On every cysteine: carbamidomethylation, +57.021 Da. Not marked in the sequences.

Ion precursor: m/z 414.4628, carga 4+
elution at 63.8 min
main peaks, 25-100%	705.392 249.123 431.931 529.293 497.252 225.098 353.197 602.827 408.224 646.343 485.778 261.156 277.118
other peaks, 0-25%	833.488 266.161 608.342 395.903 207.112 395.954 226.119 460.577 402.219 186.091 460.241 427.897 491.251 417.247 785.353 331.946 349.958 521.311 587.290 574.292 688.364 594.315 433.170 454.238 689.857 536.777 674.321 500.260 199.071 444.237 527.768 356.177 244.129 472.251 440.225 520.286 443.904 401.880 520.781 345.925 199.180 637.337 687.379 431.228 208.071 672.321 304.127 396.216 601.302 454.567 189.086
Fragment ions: 261.156 -> y2 +NK, 408.224 -> y3 +F, 521.311 -> y4 +L, 608.342 -> y5 +S, 705.392 -> y6 +P, 353.197 -> y6++, 833.488 -> y7 +K, 417.247 -> y7++, 485.778 -> y8++ +H, 529.293 -> y9++ +S, 602.827 -> y10++ +F, 402.219 -> y10+++, 646.343 -> y11++ +S, 431.228 -> y11+++, 689.857 -> y12++ +S, 460.241 -> y12+++, 277.118 -> b2 +FE, 244.129 -> y2-NH3, 687.379 -> y6-H2O, 688.364 -> y6-NH3, 520.286 -> y9-H2O++, 520.781 -> y9-NH3++, 594.315 -> y10-NH3++, 637.337 -> y11-H2O++, 433.170 -> b4-H2O, 249.123 -> a2, 225.098 -> internal-SH, 266.161 -> internal-HK, 500.260 -> internal-FSHK, 460.577 -> y12+++ isotope
Potential peptides:
1) FESSFSHKPSLFNK | 0.99
Error: +4.2 ppm; Intensity explained: 62%; Protein: Ubiquitin-like modifier-activating enzyme 6 (UBA6, A0AVT1); Residues: 645-658; Residues the ladder does not order: F1-E2, N13-K14

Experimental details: The sample originates from Homo sapiens. Experimental condition: run type: fraction series; material: cell lysate tryptic digest; method: 2D SCX-RP UHPLC-MS/MS, long gradients; fraction: SCX 500 mM salt step. enzyme=trypsin. The method of fragmentation was HCD.